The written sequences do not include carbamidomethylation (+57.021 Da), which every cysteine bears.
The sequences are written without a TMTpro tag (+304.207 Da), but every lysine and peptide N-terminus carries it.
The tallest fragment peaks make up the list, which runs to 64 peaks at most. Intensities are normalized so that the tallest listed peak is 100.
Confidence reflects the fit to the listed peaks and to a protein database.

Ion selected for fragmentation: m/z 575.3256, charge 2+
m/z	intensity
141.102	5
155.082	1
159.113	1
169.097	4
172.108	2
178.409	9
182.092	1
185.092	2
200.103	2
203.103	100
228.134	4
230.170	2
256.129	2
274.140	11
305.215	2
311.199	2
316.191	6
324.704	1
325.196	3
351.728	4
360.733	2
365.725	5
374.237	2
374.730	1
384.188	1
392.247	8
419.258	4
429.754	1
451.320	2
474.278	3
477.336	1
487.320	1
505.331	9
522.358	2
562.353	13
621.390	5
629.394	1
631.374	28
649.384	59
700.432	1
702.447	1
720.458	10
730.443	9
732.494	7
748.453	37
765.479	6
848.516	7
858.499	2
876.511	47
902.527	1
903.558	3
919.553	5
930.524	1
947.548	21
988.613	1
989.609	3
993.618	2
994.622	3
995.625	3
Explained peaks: 203.103 (y2 +PS); 274.140 (y3 +A); 392.247 (b1 +S); 505.331 (b2 +L); 562.353 (b3 +G); 649.384 (b4 +S); 748.453 (b5 +V); 876.511 (b6 +Q); 947.548 (b7 +A); 185.092 (y2-H2O); 256.129 (y3-H2O); 384.188 (y4-H2O); 487.320 (b2-H2O); 631.374 (b4-H2O); 730.443 (b5-H2O); 858.499 (b6-H2O); 930.524 (b7-NH3); 477.336 (a2); 621.390 (a4); 720.458 (a5); 848.516 (a6); 919.553 (a7); 141.102 (int(AP-CO)); 169.097 (int(AP)); 172.108 (int(QA-CO)); 200.103 (int(QA)); 228.134 (int(VQ)); 305.215 (tag ion)
Shortlist:
  SLGSVQAPS (confidence 0.99)
Elemental formula: C43[13C]7H85N11[15N]2O17 | Intensity explained: 82% | Protein: Keratin, type I cytoskeletal 18 (KRT18, P05783) | Location: 15-23 | Species: Homo sapiens | Measured neutral mass: 1148.637 Da | Peptide ends: one end was not made by the enzyme

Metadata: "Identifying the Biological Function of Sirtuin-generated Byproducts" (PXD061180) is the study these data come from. This sample is of Homo sapiens origin. The sample: strain: HCT116; material: cell lysate; extract: soluble fraction after 48-58 °C heat gradient; multiplexed treatments: water control, O-acetyl-ADP-ribose, ADP-ribose, nicotinamide, NAD, AMP (1 mM each). Enzymatic digestion was performed using trypsin. Instrument: Orbitrap Fusion Lumos (fragmentation by HCD).